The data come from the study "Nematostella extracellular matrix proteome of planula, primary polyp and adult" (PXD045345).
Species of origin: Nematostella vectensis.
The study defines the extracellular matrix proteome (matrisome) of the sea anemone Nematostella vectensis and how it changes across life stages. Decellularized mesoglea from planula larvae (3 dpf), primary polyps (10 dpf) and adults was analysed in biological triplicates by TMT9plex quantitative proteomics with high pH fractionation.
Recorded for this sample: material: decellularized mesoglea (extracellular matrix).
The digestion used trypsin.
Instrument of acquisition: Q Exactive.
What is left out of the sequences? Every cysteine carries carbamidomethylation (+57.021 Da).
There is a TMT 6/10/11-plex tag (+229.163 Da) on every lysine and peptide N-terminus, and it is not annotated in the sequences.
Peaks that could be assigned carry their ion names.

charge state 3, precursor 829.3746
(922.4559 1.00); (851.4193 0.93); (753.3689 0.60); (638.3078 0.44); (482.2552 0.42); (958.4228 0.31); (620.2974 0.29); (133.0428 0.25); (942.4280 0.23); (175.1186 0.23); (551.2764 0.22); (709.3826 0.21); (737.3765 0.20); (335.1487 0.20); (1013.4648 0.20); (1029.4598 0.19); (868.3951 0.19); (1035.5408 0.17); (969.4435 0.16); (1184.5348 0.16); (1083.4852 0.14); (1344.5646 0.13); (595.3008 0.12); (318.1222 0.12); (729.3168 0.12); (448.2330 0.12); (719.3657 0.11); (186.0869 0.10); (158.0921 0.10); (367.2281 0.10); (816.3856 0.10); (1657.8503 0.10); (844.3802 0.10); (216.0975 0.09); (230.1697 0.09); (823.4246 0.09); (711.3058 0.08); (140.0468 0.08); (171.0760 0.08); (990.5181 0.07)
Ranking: no peptide assigned
Observed mass: 2485.102 Da